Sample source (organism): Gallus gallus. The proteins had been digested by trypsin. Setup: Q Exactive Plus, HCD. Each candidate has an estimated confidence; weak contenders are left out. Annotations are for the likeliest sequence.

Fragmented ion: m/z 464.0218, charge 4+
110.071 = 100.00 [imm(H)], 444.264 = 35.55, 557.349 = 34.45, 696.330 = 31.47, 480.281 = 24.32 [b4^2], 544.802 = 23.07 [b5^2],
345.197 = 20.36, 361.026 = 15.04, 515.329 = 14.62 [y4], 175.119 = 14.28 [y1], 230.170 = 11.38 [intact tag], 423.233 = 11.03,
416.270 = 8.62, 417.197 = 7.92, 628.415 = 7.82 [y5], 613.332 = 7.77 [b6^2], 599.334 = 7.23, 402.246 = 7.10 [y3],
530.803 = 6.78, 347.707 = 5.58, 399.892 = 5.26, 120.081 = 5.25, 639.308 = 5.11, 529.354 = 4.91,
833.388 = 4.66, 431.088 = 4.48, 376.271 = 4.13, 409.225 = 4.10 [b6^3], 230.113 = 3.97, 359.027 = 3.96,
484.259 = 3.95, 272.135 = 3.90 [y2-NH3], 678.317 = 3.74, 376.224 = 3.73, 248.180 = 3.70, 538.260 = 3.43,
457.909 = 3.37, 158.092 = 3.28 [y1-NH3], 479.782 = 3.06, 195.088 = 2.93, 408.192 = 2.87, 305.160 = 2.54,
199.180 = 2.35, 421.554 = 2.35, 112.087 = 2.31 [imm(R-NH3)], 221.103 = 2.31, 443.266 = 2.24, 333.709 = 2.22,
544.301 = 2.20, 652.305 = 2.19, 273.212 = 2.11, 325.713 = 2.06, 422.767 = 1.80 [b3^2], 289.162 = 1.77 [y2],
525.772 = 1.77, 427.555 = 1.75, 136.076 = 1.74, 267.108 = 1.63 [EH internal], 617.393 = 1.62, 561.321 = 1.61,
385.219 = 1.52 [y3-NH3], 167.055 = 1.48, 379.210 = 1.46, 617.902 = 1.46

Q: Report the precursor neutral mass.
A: The calculation (m/z − 1.00728) × 4 returns 1852.058 Da.

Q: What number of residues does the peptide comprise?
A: Residues: 11.

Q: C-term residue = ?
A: The residue is arginine (R).

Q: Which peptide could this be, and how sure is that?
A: (tmt)-K(tmt)QEDEHLLLNR, probability 0.99

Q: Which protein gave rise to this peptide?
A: Breast cancer susceptibility protein (BRCA2, Q8QFV6), residues 1397 to 1407.